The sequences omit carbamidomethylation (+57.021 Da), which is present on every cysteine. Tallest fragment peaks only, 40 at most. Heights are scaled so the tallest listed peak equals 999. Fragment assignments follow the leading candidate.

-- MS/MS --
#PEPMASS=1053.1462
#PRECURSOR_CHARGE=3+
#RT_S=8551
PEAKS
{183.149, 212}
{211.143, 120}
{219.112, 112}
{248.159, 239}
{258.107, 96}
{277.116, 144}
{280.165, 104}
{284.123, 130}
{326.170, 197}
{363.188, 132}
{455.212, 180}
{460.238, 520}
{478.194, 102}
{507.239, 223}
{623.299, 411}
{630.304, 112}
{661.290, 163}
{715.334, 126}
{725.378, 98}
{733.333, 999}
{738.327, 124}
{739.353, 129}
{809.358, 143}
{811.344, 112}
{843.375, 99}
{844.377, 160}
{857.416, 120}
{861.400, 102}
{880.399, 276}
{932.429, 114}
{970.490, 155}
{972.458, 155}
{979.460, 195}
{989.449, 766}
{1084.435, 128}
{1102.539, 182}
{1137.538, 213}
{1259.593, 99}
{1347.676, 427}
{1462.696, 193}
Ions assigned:
* 733.333 = y7
* 989.449 = y10
* 507.239 = y5
* 326.170 = internal PLD
* 1102.539 = y11
* 455.212 = internal EPLD
* 844.377 = y8-17
* 363.188 = y3
* 284.123 = internal GEP
* 1084.435 = b9
* 715.334 = y7-18
* 932.429 = y9
* 811.344 = b6
* 478.194 = b4
* 861.400 = y8
* 843.375 = y8-18
Sequences that fit:
1. FDQSFWSGEPLDELFEQIGAQPEGSSEK - very likely
Mods: none; Theoretical neutral mass: 3156.4200 Da; Precursor error: -1.0 ppm; Explained intensity: 45%; Backbone bonds with an ion: 10 of 27; Protein: Tol-Pal system protein TolQ (tolQ, Q5LNU1); Residues: 62-89; Taxon: Ruegeria pomeroyi; Residues the ladder does not order: F1-S4, F5-W6, S7-E9, P10-Q17, P22-E23, G24-S25, S26-K28

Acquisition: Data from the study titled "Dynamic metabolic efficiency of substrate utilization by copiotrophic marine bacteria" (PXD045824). Organisms in this study: Alteromonas macleodii and Ruegeria pomeroyi DSS-3. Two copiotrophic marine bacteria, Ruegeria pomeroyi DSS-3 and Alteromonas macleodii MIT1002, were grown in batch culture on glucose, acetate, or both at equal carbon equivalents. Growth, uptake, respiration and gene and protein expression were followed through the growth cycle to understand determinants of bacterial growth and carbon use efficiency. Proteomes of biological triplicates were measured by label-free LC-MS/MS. Experimental condition: strain: DSS-3; material: cells; medium: acetate. Peptides were generated by digestion with trypsin. Acquisition was done on Orbitrap Fusion.